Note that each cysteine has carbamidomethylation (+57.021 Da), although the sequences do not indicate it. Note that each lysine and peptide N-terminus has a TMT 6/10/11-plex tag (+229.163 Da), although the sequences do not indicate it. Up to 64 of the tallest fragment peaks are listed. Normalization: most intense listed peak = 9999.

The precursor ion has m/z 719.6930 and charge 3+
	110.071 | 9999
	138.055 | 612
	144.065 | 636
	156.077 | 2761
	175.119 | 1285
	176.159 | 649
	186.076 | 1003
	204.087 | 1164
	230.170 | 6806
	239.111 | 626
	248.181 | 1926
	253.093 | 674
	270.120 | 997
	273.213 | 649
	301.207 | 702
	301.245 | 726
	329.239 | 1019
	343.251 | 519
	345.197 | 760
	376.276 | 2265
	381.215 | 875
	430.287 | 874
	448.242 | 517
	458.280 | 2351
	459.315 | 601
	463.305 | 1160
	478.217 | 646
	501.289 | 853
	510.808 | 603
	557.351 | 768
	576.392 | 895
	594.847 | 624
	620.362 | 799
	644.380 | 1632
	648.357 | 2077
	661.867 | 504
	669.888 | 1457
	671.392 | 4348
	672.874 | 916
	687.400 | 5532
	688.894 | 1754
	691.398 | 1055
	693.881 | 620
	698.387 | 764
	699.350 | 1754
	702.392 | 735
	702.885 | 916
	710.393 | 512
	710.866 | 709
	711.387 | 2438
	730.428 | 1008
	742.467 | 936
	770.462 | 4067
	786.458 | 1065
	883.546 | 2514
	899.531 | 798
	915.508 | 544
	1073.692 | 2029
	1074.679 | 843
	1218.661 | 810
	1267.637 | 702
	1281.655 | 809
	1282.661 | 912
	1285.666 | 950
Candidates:
* VEVNVIHTANPM[+15.9949]EHANH | 70%
* VEVNVIHTANP[+15.9949]MEHANH | 20%
* VEVNVIH[+15.9949]TANPMEHANH | 10%
The doubt is over which residue is modified.
Protein: Calsyntenin-1 (CLSTN1, O94985); Protein positions: 808-824
Assignments (first sequence): Imm-H 110.071 | y1 156.077 | tag ion 230.170 | y2-NH3 253.093 | y2 270.120 | a1 301.245 | b1 329.239 | a2 430.287 | b2 458.280 | y4 478.217 | b7^2 510.808 | b3 557.351 | b4 671.392 | b11-NH3^2 693.881 | b11^2 702.392 | a5 742.467 | b5 770.462 | b6 883.546

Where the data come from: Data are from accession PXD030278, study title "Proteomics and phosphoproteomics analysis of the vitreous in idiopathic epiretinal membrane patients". Organism(s): Homo sapiens. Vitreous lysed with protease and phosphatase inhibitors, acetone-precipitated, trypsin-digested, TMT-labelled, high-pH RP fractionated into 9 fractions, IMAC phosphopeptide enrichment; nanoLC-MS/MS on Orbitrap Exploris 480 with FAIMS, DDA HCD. The protein sample was treated with trypsin for digestion. Instrument used: Orbitrap Exploris 480. Fragmentation used: HCD.